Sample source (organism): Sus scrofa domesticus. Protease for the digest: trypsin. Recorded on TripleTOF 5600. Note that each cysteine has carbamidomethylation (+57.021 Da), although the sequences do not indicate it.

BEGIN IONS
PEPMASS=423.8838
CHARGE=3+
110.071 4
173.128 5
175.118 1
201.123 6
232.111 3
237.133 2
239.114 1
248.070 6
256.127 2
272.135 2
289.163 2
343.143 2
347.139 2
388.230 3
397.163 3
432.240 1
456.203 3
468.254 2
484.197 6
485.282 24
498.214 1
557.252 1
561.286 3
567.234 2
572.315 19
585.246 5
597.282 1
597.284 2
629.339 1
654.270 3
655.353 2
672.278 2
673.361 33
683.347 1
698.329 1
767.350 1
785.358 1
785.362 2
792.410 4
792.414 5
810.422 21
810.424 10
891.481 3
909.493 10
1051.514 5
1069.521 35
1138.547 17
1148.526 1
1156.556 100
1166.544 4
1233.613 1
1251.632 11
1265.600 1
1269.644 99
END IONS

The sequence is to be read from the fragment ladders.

From precursor m/z 423.8838 and charge 3+, the neutral mass comes to 1268.630 Da.

The y-ion series, read from the C-terminus, with a start of 19.018 (water plus a proton):
y1 175.118: +156.100 = R
y2 289.163: +114.045 = N
y3 388.230: +99.067 = V
y4 485.282: +97.052 = P
y5 572.315: +87.033 = S
y6 673.361: +101.046 = T
y7 810.422: +137.061 = H
y8 909.493: +99.071 = V
y9 1069.521: +160.028 = C(+57.02)
y10 1156.556: +87.035 = S
The whole peptide (MH+) lies 113.08 above the last y ion, matching L/I

The b ions, taken from the N-terminus, build up from a proton (1.007):
b2 201.123: +200.116 = a gap (could be L/I + S, or T + V, in either order)
b ion 597.282: +396.159 = a gap (residues unknown)
b ion 698.329: +101.047 = T
b ion 785.362: +87.033 = S

The matching sequence is LSCVHTSPVNR, which has a calculated mass of 1268.630 Da. The steps do not tell L from I, so the letters chosen there are not shown by the ladders.

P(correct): 99%
Labelled peaks: 175.12 y1 +R; 289.16 y2 +N; 388.23 y3 +V; 485.28 y4 +P; 572.32 y5 +S; 673.36 y6 +T; 810.42 y7 +H; 909.49 y8 +V; 1069.52 y9 +C; 1156.56 y10 +S; 201.12 b2 +LS; 597.28 b5 +CVH; 698.33 b6 +T; 785.36 b7 +S; 272.14 y2-NH3; 468.25 y4-NH3; 655.35 y6-H2O; 792.41 y7-H2O; 891.48 y8-H2O; 1051.51 y9-H2O; 1138.55 y10-H2O; 343.14 b3-H2O; 767.35 b7-H2O; 173.13 a2; 1269.64 parent; 237.13 internal-VH; 239.11 internal-HT; 248.07 internal-SC; 347.14 internal-SCV; 397.16 internal-CVH; 484.20 internal-SCVH; 498.21 internal-CVHT; 110.07 H immonium